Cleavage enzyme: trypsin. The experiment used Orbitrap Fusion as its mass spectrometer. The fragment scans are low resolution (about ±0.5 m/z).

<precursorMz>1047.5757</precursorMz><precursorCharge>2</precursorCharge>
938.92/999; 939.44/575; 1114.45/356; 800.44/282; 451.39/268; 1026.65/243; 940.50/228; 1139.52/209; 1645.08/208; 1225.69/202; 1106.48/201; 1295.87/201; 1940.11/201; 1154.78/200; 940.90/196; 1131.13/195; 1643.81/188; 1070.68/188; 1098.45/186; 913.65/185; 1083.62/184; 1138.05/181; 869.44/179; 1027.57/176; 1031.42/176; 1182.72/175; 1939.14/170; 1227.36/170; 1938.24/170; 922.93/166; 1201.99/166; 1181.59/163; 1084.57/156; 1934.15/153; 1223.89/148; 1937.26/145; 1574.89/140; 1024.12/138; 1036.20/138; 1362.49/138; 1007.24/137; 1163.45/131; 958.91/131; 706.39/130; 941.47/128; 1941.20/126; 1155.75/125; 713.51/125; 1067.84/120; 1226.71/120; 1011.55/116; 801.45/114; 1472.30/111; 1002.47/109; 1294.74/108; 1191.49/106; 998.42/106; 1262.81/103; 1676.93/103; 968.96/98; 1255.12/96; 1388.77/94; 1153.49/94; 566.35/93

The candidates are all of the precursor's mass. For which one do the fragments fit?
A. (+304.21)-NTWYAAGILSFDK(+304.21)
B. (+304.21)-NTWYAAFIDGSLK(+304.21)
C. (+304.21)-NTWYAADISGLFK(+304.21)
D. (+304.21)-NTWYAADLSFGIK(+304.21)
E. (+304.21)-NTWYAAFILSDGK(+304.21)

A, (+304.21)-NTWYAAGILSFDK(+304.21). Counting the matched b and y ions gives 18 for A, 11 for B, 12 for C, 12 for D and 11 for E.

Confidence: 0.99
Fragment matches: 451.39 is y1 | 566.35 is y2 | 706.39 is b3 | 713.51 is y3 | 800.44 is y4 | 801.45 is y4 iso1 | 869.44 is b4 | 913.65 is y5 | 940.50 is b5 | 1011.55 is b6 | 1026.65 is y6 | 1027.57 is y6 iso1 | 1083.62 is y7 | 1084.57 is y7 iso1 | 1154.78 is y8 | 1155.75 is y8 iso1 | 1181.59 is b8 | 1225.69 is y9 | 1226.71 is y9 iso1 | 1294.74 is b9 | 1388.77 is y10 | 1574.89 is y11 | 1643.81 is b12